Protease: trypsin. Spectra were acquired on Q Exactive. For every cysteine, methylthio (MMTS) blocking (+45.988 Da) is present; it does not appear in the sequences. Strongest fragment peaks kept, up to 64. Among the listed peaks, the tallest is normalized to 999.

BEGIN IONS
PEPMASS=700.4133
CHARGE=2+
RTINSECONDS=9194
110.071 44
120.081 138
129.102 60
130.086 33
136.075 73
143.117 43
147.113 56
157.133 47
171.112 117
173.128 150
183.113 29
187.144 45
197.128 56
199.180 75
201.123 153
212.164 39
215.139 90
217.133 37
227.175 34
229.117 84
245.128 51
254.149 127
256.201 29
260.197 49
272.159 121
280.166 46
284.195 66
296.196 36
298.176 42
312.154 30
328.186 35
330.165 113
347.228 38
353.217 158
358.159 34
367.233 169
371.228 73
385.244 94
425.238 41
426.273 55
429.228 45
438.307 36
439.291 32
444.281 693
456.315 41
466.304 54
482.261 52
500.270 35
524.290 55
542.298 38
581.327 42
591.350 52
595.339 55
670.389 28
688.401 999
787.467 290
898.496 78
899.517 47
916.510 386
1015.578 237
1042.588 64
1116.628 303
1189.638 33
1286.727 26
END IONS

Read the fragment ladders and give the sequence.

The precursor m/z of 700.4133 at charge 2+ translates to a neutral mass of 1398.812 Da.

y series (read from the C-terminus; start 19.018, water plus a proton):
y1 147.113: +128.095 = K
y2 260.197: +113.084 = L/I
y3 347.228: +87.031 = S
y4 444.281: +97.053 = P
y5 591.350: +147.069 = F
y6 688.401: +97.051 = P
y7 787.467: +99.066 = V
y8 916.510: +129.043 = E
y9 1015.578: +99.068 = V
y10 1116.628: +101.050 = T
y12 1286.727: +170.099 = a gap consistent with A + V, or G + L/I
Gap from the last y ion to MH+: 113.09 = L/I

From the N-terminus, the b series, with one proton (1.007) as its origin:
b2 171.112: +170.105 = a gap consistent with A + V, or G + L/I
b3 284.195: +113.083 = L/I
b4 385.244: +101.049 = T

From b 171.112, y 1286.727 and the neutral mass: 57.01 = G

Matched peptide: LGITVEVPFPSLK. Calculated mass: 1398.812 Da. The masses do not tell L from I, so that choice is not read from the ladders.

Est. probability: 99%
Ion assignments:
147.113: y1
260.197: y2
347.228: y3
444.281: y4
591.350: y5
688.401: y6
787.467: y7
916.510: y8
1015.578: y9
1116.628: y10
1286.727: y12
171.112: b2
284.195: b3
385.244: b4
129.102: y1-H2O
130.086: y1-NH3
426.273: y4-H2O
670.389: y6-H2O
898.496: y8-H2O
367.233: b4-H2O
466.304: b5-H2O
595.339: b6-H2O
143.117: a2
256.201: a3
173.128: internal TV-CO
183.113: internal TV-H2O
187.144: internal IT-CO
197.128: internal VP
201.123: internal TV
215.139: internal IT
217.133: internal PF-CO
229.117: internal VE
245.128: internal PF
254.149: internal GIT-H2O
272.159: internal GIT
280.166: internal PSL-H2O
298.176: internal PSL
312.154: internal TVE-H2O
328.186: internal VEV
330.165: internal TVE
371.228: internal GITV
425.238: internal VEVP
542.298: internal PFPSL
120.081: immonium F